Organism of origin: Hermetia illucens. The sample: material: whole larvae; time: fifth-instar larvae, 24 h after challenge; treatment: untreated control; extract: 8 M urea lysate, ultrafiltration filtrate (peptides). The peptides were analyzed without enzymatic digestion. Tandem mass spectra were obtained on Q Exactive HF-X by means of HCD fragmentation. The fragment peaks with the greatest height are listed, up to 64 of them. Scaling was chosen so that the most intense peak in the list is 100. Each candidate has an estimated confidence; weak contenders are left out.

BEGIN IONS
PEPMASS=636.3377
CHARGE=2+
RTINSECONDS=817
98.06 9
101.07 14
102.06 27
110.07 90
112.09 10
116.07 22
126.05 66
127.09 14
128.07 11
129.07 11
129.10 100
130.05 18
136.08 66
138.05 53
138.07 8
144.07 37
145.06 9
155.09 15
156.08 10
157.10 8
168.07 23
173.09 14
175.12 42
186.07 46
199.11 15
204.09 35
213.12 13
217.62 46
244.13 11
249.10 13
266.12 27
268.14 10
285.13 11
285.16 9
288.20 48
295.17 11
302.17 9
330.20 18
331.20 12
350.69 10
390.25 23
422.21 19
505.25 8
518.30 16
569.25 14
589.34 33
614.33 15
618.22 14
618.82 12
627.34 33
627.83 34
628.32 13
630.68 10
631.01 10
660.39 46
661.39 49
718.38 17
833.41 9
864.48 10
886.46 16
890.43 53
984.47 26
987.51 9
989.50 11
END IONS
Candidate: QRTPEATAEIR
ID confidence: very high, 98%
Alternative assignments: none
Mods: none; Molecular formula: C52H90N18O19; Calculated monoisotopic mass: 1270.6630 Da; Precursor mass error: -1.7 ppm; Intensity explained: 18%; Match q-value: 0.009; Source protein: Pupal cuticle protein Edg-78E (HERILL_LOCUS13159, A0A7R8Z2C7); Residues: 17-27; Neutral mass: 1270.661 Da; Order taken from the database: Q1-R2, P4-E9
Annotation: 175.12 = y1, 288.20 = y2, 886.46 = y8, 987.51 = y9, 285.16 = b2, 984.47 = b9, 268.14 = b2-NH3, 101.07 = a1, 627.34 = p-H2O++, 627.83 = p-NH3++, 102.06 = E immonium, 112.09 = R-NH3 immonium